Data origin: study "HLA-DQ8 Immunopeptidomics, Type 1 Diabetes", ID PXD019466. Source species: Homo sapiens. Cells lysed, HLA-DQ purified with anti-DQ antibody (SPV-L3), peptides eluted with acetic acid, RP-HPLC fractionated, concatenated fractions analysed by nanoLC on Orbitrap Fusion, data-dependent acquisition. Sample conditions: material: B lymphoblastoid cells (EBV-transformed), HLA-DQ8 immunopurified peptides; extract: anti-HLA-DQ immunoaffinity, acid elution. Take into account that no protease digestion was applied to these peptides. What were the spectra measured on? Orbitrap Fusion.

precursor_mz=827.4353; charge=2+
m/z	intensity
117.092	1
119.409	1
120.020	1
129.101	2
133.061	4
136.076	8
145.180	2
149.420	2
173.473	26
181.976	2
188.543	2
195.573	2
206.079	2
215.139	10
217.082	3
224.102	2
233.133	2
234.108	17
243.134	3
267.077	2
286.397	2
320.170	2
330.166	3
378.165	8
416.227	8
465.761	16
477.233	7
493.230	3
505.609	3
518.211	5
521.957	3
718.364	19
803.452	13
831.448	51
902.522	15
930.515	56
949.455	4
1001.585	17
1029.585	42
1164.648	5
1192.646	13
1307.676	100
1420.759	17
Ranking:
#1 YRGAQAAIVVYDITN (99%)
Monoisotopic mass: 1652.8522 Da
Error: +2.3 ppm
Explained intensity: 86%
Bonds covered: 9 of 14
What each peak is: 133.061 is y1; 136.076 is immonium Y; 215.139 is IT internal; 217.082 is y2-NH3; 234.108 is y2; 320.170 is b2; 330.166 is y3-NH3; 378.165 is VYD internal; 416.227 is b8²⁺; 465.761 is b9²⁺; 477.233 is VVYD internal; 493.230 is YDIT internal; 718.364 is b7; 803.452 is a8; 831.448 is b8; 902.522 is a9; 930.515 is b9; 1001.585 is a10; 1029.585 is b10; 1164.648 is a11; 1192.646 is b11; 1307.676 is b12; 1420.759 is b13